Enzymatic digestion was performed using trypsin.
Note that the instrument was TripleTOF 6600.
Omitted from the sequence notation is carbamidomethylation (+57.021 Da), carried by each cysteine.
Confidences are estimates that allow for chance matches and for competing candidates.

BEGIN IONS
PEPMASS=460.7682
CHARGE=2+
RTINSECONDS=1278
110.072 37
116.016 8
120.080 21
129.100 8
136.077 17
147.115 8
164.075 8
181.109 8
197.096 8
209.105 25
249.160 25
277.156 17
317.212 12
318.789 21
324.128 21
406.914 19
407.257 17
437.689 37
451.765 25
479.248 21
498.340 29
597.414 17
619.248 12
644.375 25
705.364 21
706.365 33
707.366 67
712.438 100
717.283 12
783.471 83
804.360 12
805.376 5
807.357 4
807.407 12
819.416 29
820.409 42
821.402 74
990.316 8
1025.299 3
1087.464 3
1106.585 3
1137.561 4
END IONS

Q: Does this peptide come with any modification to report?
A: No reportable modification.

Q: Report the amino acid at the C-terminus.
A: Arginine, i.e. R.

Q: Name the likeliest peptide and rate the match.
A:
  HADVIIPR | 0.98

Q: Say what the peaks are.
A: imm. H 110.072, a2 181.109, b2 209.105, b3 324.128, precursor-H2O^2 451.765, y4 498.340, y5 597.414, y6 712.438, y7 783.471

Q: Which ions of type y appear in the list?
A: y4, y5, y6 and y7.

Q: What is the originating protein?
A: Uridine kinase (CEY00_Acc05631, A0A2R6RK61), residues 208 to 215.